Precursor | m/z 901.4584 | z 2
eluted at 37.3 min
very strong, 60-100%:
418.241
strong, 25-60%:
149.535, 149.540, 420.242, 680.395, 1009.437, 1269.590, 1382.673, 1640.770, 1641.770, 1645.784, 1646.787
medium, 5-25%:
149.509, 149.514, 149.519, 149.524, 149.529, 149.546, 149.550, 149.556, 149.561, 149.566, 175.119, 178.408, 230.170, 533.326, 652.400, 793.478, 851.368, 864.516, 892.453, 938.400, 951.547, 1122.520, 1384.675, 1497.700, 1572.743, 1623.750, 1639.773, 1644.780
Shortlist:
1) [+304.2071]-DIFLASASC[+57.0215]DGSVR | very high
Mods: a TMTpro tag on the N-terminus and carbamidomethylation on C9 | Molecular formula: C70[13C]7H125N19[15N]2O26S | Calculated mass: 1800.9001 Da | Precursor error: +1.2 ppm | Intensity explained: 53% | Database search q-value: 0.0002 | Protein match: WD repeat and HMG-box DNA-binding protein 1 (WDHD1, O75717) | Position in protein: 148-161 | Organism: Homo sapiens | Precursor neutral mass: 1800.902 Da
Marked peaks: y1+ = 175.119, y4+ = 418.241, y8+ = 851.368, y9+ = 938.400, y10+ = 1009.437, y11+ = 1122.520, y12+ = 1269.590, y13+ = 1382.673, b1+ = 420.242, b2+ = 533.326, b3+ = 680.395, b4+ = 793.478, b5+ = 864.516, b6+ = 951.547, b10+ = 1384.675, a3+ = 652.400, parent-H2O++ = 892.453

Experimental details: Organism(s): Homo sapiens. Enzyme: trypsin. Fragmentation: HCD; instrument: Orbitrap Fusion Lumos.